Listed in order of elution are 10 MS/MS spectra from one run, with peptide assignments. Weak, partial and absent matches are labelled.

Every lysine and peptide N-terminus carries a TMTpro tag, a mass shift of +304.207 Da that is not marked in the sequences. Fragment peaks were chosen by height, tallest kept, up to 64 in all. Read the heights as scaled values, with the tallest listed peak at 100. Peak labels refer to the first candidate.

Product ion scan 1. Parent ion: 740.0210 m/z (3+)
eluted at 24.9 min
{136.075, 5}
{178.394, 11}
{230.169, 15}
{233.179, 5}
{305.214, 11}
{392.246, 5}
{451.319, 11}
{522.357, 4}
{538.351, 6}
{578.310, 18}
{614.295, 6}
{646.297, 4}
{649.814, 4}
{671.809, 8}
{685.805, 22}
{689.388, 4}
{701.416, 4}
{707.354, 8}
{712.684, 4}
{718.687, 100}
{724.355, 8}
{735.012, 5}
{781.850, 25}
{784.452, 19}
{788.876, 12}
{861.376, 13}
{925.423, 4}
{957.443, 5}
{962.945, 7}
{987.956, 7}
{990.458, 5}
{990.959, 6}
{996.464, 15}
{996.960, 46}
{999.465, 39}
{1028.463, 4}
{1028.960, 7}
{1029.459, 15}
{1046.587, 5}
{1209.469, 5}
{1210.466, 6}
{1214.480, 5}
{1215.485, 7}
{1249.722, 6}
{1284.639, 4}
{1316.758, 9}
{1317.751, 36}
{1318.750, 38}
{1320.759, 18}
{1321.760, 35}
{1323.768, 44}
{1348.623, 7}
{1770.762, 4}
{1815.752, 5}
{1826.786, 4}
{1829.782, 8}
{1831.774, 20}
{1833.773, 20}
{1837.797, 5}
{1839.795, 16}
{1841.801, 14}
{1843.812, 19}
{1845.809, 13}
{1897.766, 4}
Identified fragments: [(451.319, "y1"), (538.351, "y2"), (701.416, "y3"), (1348.623, "y8"), (1826.786, "y12"), (392.246, "b1"), (578.310, "b3"), (707.354, "b4"), (957.443, "b6"), (784.452, "y4-CH4SO"), (1284.639, "y8-CH4SO"), (718.687, "prec-CH4SO+++"), (136.075, "immonium Y"), (305.214, "tag ion")]
Best match: SADEYSLYDM[+15.9949]YSK with a sodium ion in place of a proton (+21.982 Da) (unlocalised)
Conf.: weak
Measured neutral mass: 2217.041 Da

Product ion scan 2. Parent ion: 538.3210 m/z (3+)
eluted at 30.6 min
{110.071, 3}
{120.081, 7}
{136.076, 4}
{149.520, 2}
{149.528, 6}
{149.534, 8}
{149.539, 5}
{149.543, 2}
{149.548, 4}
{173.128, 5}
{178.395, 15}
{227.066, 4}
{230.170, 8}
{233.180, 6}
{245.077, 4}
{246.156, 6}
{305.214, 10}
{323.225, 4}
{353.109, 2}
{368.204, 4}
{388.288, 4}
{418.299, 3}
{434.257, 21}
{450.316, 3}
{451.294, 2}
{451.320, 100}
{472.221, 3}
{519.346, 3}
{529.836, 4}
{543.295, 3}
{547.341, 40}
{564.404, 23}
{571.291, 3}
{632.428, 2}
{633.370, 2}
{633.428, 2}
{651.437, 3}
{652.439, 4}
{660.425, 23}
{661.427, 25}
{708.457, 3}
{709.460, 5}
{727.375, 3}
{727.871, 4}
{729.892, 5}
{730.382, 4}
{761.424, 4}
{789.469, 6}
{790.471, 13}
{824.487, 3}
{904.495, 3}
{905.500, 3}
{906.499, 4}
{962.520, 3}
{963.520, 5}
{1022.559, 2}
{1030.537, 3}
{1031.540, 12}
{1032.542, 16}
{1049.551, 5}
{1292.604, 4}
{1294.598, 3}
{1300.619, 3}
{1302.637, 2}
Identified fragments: [(451.320, "y1"), (564.404, "y2"), (651.437, "y3"), (708.457, "y4"), (434.257, "b1"), (547.341, "b2"), (660.425, "b3"), (789.469, "b4"), (904.495, "b5"), (633.428, "y3-H2O"), (1030.537, "b7-H2O"), (519.346, "a2"), (632.428, "a3"), (227.066, "ED-H2O internal"), (245.077, "ED internal"), (305.214, "tag ion"), (652.439, "y3 M+1"), (661.427, "b3 M+1"), (709.460, "y4 M+1"), (790.471, "b4 M+1"), (905.500, "b5 M+1"), (1031.540, "b7-H2O M+1")]
Best match: ELLEDGSIK picked at isotope +1
Conf.: very strong
Mods: only the fixed ones | Calculated monoisotopic mass: 1610.9376 Da | Intensity explained: 62% | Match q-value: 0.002 | Protein: D-arabinose dehydrogenase [NAD(P)+] heavy chain (ARA1, P38115) | Measured neutral mass: 1611.941 Da (M+1 peak) | Order not fixed by the main ion series: none

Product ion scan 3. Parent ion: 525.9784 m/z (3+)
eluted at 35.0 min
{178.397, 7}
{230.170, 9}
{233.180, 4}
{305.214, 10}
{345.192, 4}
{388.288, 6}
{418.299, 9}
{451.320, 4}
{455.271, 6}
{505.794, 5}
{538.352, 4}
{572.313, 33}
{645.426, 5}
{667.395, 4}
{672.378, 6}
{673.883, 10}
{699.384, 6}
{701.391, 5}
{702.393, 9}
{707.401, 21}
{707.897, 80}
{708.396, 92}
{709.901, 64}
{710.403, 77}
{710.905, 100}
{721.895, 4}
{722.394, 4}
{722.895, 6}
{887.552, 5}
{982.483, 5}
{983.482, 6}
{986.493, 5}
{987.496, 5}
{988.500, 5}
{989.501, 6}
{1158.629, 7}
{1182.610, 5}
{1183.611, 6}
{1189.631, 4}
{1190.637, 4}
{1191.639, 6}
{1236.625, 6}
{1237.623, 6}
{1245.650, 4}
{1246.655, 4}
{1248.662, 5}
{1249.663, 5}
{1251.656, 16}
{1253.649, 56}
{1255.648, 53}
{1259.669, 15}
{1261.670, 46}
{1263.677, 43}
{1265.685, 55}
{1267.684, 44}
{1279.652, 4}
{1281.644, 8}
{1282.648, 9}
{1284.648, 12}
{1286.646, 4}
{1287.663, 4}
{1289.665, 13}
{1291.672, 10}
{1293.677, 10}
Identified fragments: [(451.320, "y1"), (538.352, "y2"), (345.192, "y3++"), (1158.629, "y7"), (418.299, "b1"), (645.426, "b3"), (887.552, "b5"), (305.214, "tag ion")]
Best match: ILNIEESK, carrying a sodium ion in place of a proton (+21.982 Da) at an undetermined site
Conf.: very weak
Measured neutral mass: 1574.913 Da

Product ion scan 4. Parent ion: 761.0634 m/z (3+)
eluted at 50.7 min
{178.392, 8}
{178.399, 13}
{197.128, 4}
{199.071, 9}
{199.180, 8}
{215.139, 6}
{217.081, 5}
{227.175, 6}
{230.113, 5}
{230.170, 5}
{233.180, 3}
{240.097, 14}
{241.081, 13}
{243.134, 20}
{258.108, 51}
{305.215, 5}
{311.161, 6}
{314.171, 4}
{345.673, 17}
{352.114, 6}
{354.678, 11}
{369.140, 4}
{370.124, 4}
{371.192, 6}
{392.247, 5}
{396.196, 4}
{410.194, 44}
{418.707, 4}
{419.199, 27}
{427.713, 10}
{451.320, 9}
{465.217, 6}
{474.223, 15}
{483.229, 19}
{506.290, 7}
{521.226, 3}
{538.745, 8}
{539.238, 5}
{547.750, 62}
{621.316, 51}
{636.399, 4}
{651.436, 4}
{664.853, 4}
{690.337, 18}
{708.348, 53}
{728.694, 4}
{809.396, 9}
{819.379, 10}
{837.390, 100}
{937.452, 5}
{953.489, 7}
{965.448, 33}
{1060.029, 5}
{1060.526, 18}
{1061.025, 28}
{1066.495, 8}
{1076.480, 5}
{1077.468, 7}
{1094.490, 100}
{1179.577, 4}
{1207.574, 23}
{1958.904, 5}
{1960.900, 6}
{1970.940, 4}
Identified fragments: no ion series assigned
Best match: none found
Measured neutral mass: 2280.168 Da

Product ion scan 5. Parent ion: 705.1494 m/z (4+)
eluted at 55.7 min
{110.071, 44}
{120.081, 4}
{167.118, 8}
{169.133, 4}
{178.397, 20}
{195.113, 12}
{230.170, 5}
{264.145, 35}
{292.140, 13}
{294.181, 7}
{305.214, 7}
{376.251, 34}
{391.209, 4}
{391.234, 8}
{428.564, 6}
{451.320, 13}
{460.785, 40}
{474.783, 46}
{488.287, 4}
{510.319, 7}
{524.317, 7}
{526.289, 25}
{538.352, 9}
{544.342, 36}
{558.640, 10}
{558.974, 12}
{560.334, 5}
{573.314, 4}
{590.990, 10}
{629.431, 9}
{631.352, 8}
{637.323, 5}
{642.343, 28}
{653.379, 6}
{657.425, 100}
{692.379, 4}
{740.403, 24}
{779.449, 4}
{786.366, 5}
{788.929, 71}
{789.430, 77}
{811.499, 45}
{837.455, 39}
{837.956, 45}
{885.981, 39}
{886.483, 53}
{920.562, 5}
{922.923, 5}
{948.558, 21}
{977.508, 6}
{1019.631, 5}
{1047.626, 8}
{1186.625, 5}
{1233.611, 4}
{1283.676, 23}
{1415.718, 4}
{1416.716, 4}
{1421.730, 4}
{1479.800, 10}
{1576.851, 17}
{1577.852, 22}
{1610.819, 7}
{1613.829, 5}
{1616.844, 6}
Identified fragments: [(451.320, "y1"), (538.352, "y2"), (653.379, "y3"), (1186.625, "y8"), (1283.676, "y9"), (642.343, "y9++"), (1479.800, "y11"), (740.403, "y11++"), (1576.851, "y12"), (788.929, "y12++"), (837.455, "y13++"), (885.981, "y14++"), (376.251, "b1"), (544.342, "b3"), (657.425, "b4"), (811.499, "b6"), (948.558, "b7"), (474.783, "b7++"), (1047.626, "b8"), (524.317, "b8++"), (629.431, "a4"), (920.562, "a7"), (1019.631, "a8"), (167.118, "PP-CO internal"), (195.113, "PP internal"), (292.140, "PGH internal"), (294.181, "VPP internal"), (391.209, "PGHV internal"), (391.234, "VPPP internal"), (488.287, "PPPPV internal"), (573.314, "PALPGH internal"), (110.071, "immonium H"), (305.214, "tag ion"), (789.430, "y12++ M+1"), (837.956, "y13++ M+1"), (886.483, "y14++ M+1"), (1577.852, "y12 M+1")]
Best match: APALPGHVPPPPVPPVLSDDSK, carrying a sodium ion in place of a proton (+21.982 Da) at an undetermined site
Conf.: strong
Protein: Verprolin (VRP1, P37370) | Measured neutral mass: 2816.568 Da

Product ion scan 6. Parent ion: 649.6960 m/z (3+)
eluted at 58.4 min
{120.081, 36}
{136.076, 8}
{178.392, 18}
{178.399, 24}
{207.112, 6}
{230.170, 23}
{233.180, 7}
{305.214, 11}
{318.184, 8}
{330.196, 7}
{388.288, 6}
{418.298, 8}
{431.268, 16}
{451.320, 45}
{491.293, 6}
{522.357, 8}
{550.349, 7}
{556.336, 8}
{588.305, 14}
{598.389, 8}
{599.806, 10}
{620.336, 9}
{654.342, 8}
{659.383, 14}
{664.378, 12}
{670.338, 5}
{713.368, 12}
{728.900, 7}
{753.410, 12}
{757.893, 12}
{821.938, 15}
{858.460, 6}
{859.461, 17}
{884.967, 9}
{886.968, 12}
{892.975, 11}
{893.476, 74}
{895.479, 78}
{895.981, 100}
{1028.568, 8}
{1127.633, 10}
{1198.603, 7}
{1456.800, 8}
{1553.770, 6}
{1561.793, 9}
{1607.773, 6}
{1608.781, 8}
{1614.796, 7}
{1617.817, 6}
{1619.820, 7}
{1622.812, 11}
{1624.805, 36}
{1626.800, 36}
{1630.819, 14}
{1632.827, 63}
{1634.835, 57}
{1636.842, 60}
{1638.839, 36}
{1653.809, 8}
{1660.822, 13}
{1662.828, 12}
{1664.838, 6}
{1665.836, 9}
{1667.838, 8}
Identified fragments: [(451.320, "y1"), (522.357, "y2"), (1028.568, "y6"), (1127.633, "y7"), (664.378, "y9++"), (1456.800, "y10"), (728.900, "y10++"), (491.293, "b1"), (620.336, "b2"), (1198.603, "b7"), (305.214, "tag ion")]
Best match: WESIVQEVQAK + a sodium ion in place of a proton (+21.982 Da) (site open)
Conf.: weak
Measured neutral mass: 1946.066 Da

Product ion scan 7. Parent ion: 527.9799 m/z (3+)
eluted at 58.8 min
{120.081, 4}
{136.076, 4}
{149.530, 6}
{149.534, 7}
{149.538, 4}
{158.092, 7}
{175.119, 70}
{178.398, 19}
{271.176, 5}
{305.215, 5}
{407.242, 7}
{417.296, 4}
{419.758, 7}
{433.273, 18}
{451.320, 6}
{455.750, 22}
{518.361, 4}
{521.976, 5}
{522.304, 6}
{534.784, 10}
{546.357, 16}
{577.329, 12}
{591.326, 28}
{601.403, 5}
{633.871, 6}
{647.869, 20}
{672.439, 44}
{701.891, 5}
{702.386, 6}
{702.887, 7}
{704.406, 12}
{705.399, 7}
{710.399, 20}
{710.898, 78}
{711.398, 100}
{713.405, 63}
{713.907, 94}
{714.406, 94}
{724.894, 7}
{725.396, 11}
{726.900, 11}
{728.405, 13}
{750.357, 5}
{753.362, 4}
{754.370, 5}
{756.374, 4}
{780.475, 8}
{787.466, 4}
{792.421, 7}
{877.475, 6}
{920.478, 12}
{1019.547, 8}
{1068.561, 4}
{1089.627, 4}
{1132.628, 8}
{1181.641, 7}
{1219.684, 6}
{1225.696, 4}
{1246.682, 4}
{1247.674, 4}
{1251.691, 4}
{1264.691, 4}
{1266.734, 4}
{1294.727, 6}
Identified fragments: [(175.119, "y1"), (601.403, "y5"), (672.439, "y6"), (433.273, "b1"), (546.357, "b2"), (1068.561, "b7"), (1181.641, "b8"), (1294.727, "b9"), (158.092, "y1-NH3"), (271.176, "y2-NH3"), (792.421, "y7-NH3"), (920.478, "y8-NH3"), (1019.547, "y9-NH3"), (1132.628, "y10-NH3"), (518.361, "a2"), (1266.734, "a9"), (521.976, "prec-H2O+++"), (522.304, "prec-NH3+++"), (305.215, "tag ion")]
Best match: QLVQDASLLLR, carrying a sodium ion in place of a proton (+21.982 Da) at an undetermined site
Conf.: strong
Protein: Large ribosomal subunit protein bL19m (IMG1, P25626) | Measured neutral mass: 1580.918 Da

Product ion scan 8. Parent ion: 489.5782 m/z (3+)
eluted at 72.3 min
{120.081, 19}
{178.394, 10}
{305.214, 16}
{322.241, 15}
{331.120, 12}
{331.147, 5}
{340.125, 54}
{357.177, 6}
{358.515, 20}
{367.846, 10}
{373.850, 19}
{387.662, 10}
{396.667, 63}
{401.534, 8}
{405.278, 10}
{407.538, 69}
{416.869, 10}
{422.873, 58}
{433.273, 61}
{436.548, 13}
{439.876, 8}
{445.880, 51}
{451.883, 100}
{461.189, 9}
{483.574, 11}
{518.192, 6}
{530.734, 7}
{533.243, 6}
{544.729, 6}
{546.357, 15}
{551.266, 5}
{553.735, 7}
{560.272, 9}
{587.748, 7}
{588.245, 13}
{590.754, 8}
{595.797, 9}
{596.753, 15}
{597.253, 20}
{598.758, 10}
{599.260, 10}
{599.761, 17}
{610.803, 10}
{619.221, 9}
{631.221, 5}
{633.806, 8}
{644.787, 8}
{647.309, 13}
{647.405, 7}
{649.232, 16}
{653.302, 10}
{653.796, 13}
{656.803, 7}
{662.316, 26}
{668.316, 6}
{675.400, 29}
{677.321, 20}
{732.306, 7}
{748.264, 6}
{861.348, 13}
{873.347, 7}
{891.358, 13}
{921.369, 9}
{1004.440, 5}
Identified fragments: no ion series assigned
Best match: none found
Measured neutral mass: 1465.713 Da

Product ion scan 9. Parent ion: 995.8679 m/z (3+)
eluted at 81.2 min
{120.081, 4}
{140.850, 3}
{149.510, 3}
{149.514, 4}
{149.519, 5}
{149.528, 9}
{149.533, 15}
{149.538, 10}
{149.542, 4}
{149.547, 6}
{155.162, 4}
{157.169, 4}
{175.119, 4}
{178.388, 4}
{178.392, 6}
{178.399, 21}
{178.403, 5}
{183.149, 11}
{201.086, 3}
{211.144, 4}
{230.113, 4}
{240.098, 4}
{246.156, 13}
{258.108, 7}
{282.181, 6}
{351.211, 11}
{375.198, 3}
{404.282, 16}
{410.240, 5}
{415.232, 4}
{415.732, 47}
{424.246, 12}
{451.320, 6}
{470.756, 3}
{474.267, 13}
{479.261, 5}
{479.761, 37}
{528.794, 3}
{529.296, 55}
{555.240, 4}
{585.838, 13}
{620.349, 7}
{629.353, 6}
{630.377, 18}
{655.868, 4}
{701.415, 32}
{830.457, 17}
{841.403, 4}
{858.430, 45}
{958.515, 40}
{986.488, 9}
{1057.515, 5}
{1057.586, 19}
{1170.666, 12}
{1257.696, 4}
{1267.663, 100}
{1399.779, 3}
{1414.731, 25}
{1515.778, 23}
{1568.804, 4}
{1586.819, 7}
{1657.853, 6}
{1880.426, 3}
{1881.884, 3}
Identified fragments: [(451.320, "y1"), (701.415, "b4"), (830.457, "b5"), (1057.586, "b7"), (1170.666, "b8"), (1414.731, "b10"), (1515.778, "b11"), (120.081, "immonium F")]
Best match: LPAN[+0.9840]ENILEDTNAEVSFATSIK
Conf.: moderate
Measured neutral mass: 2984.582 Da

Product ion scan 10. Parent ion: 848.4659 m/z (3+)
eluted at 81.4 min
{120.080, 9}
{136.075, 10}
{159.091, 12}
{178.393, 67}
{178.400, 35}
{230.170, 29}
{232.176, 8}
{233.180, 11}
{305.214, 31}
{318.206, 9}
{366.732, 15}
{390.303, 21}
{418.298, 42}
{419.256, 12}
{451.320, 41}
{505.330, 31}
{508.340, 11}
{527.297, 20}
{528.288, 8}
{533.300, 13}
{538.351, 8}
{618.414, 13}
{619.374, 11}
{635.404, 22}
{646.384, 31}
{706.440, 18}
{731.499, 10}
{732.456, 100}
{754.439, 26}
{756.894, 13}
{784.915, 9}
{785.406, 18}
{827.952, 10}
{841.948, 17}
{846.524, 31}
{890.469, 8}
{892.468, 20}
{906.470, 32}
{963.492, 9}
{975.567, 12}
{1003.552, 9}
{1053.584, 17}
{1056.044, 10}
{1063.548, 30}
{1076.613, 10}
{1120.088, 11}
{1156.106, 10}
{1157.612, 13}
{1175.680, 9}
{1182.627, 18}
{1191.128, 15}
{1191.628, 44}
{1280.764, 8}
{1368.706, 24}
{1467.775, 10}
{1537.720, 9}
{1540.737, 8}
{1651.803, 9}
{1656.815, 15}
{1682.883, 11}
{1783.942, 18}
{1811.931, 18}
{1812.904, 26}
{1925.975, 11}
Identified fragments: no ion series assigned
Best match: no reliable match
Measured neutral mass: 2542.376 Da

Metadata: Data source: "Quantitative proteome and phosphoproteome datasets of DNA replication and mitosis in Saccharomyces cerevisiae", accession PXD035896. The sample material stems from Saccharomyces cerevisiae. Experimental condition: strain: W303; material: cells; genotype: wild type; medium: YEPD (yeast extract, peptone, glucose); method: TMT isobaric labelling. Proteins were proteolysed with trypsin. Fragmentation mode: HCD.